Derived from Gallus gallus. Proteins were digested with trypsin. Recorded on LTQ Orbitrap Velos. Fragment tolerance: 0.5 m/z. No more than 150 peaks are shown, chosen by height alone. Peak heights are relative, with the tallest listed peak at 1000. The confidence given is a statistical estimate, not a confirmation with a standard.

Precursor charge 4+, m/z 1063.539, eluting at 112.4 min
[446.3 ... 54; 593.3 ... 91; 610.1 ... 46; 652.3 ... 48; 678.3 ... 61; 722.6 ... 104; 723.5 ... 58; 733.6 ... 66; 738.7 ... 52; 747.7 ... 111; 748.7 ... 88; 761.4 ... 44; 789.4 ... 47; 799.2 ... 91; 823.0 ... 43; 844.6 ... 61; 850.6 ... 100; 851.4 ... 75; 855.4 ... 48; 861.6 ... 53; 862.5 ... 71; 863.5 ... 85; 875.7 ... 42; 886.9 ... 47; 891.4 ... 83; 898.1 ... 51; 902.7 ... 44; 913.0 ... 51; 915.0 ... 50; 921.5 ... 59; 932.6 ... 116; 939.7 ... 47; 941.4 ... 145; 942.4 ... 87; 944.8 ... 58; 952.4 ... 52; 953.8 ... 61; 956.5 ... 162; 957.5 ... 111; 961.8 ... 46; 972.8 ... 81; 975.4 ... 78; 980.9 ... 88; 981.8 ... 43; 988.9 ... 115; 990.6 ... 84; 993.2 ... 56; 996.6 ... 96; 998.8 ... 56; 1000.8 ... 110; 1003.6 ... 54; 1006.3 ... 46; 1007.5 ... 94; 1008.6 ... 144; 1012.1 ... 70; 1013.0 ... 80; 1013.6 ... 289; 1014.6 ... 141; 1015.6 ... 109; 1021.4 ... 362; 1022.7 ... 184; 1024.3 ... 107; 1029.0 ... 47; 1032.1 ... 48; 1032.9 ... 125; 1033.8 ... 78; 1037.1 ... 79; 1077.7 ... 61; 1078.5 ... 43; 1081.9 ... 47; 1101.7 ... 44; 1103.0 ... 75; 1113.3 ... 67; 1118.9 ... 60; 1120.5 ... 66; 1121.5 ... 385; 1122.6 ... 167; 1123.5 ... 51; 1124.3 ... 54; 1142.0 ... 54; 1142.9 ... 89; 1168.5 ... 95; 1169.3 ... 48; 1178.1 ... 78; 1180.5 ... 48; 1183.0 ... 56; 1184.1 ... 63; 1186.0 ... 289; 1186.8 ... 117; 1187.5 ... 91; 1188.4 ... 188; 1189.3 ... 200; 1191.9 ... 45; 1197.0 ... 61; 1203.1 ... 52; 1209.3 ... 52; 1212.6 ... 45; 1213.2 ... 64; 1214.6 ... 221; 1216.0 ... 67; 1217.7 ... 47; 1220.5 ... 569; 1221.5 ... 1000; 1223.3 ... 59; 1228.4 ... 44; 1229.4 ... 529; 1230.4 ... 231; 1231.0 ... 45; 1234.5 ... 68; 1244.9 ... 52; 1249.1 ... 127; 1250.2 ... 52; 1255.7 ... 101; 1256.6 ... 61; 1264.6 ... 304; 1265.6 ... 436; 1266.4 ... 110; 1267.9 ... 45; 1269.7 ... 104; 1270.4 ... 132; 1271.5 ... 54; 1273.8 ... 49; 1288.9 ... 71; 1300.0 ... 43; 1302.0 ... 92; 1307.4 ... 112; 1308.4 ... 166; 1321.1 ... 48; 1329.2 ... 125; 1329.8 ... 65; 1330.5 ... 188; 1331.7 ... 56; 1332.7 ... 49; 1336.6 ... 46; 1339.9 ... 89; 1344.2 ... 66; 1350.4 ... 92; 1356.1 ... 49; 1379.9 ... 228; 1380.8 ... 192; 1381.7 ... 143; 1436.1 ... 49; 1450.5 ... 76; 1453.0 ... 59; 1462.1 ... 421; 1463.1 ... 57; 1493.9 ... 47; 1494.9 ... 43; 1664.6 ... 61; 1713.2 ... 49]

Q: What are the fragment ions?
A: y31 3+ (1220.5), y21 2+ (1229.4), y19 2+ (1121.5), y17 2+ (1021.4), b20 2+ or y20 2+ (1186.0), y8 (1013.6), y24 2+ (1379.9), b21 2+ (1214.6), b11 (1330.5), b16 2+ or y16 2+ (941.4), y8 iso1 (1014.6), y23 2+ (1329.2), b12 2+ or y19 3+ (747.7), y6 (722.6), y10 (1255.7), y7 (850.6), y13 2+ (799.2), b5 (593.3), y10 iso1 (1256.6), y18 2+ (1077.7), y6 iso1 (723.5), b11 iso1 (1331.7), b10 (1217.7)

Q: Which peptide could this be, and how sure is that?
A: GFQIM(ox)PHVQYIYTEASESLC(cam)GVKLEVNKYQYLITGR [0.98]

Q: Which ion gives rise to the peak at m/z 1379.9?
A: Ion y24 2+ is the peak at m/z 1379.9: the last 24 residues (TEASESLCGVKLEVNKYQYLITGR), charge 2+.

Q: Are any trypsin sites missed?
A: Missed sites: 2, after K23 and K28.

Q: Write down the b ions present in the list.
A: b5, b10, b11 and b21.

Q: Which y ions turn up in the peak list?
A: y6, y7, y8, y10, y13, y17, y18, y19, y21, y23, y24 and y31.